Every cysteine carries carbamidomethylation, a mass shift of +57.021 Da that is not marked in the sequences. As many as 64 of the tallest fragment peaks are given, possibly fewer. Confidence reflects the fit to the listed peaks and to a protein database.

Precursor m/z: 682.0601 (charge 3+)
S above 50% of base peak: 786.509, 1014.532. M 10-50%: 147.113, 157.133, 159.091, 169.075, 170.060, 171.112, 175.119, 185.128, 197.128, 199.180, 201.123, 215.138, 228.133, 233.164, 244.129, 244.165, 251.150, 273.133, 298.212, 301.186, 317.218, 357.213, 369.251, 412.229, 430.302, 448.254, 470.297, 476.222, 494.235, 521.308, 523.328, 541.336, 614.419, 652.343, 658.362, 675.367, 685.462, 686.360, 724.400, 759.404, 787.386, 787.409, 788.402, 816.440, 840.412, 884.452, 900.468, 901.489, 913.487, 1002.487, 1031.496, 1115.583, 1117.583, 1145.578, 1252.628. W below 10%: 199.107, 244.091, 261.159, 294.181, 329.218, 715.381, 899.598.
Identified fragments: 147.113 [y1 +K]; 317.218 [y3 +AV]; 430.302 [y4 +L]; 614.419 [y6 +AI]; 685.462 [y7 +A]; 786.509 [y8 +T]; 899.598 [y9 +I]; 199.107 [b2 +TP]; 494.235 [b5 +ASH]; 787.409 [b8 +PPV]; 1014.532 [b10 +IN]; 1145.578 [b11 +M]; 476.222 [b5-H2O]; 171.112 [a2]; 1117.583 [a11]; 244.129 [int(TAA)]; 294.181 [int(PPV)]; 298.212 [int(AIL)]; 357.213 [int(ITAA)]; 369.251 [int(AAIL)]; 521.308 [int(PPVIN)]
Call: TPASHPPVINMITAAILAVK, 99%
PTMs: none
Chemical formula: C93H158N24O25S
Precursor error: +1.7 ppm
Share of listed intensity explained: 43%
Backbone bonds with an ion: 11 of 19
Protein: Linker histone H1 (G4LZC4)
Location: 19-38
Organism: Schistosoma mansoni
Measured neutral mass: 2043.158 Da
Residues the ladder does not order: T1-P2, A3-H5, P6-V8, I9-N10, A15-I16, A18-V19

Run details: Origin (species): Schistosoma mansoni. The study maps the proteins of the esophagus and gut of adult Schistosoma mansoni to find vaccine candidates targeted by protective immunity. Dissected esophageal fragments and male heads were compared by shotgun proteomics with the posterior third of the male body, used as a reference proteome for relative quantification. Experimental condition: material: male posterior third (back end); time: adult, 45 days after mouse infection; sex: male. The protease here was trypsin.